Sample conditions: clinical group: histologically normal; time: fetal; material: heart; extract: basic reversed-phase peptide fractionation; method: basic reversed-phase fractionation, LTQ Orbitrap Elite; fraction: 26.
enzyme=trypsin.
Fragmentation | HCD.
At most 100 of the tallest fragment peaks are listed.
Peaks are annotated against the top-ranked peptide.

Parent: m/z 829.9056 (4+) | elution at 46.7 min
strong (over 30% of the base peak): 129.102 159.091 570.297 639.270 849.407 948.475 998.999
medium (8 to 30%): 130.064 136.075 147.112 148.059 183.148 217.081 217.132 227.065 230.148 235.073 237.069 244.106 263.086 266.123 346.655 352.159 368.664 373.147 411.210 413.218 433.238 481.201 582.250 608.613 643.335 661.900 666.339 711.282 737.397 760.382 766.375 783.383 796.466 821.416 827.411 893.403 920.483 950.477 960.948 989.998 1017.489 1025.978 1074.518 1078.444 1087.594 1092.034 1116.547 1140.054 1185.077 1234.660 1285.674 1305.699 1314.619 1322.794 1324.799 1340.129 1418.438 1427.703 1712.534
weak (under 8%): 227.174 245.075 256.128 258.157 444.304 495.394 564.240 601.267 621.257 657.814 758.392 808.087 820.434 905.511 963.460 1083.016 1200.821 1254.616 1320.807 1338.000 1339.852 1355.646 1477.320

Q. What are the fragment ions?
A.
129.102 → y1-H2O+
136.075 → Y immonium
147.112 → y1+
159.091 → W immonium
227.174 → LI internal
230.148 → y2-H2O+
244.106 → WG internal
256.128 → TGP internal
266.123 → QH internal
352.159 → b3+
368.664 → b7++
373.147 → WGE internal
433.238 → y4+
481.201 → b4+
564.240 → b5-H2O+
570.297 → y5+
582.250 → b5+
621.257 → b6-H2O+
639.270 → b6+
666.339 → y18+++
796.466 → y7+
821.416 → a8+
849.407 → b8+
920.483 → a9+
948.475 → b9+
950.477 → y17++
989.998 → y18-H2O++
998.999 → y18++
1083.016 → y20-H2O++
1087.594 → y9+
1092.034 → y20++
1116.547 → b10-H2O+
1185.077 → y21++
1234.660 → y10+
1305.699 → y11+

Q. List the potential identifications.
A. VDHQ[Deamidated]TGPIVWGEPGTNGQHAFYQLIHQGTK
Est. probability: 0.99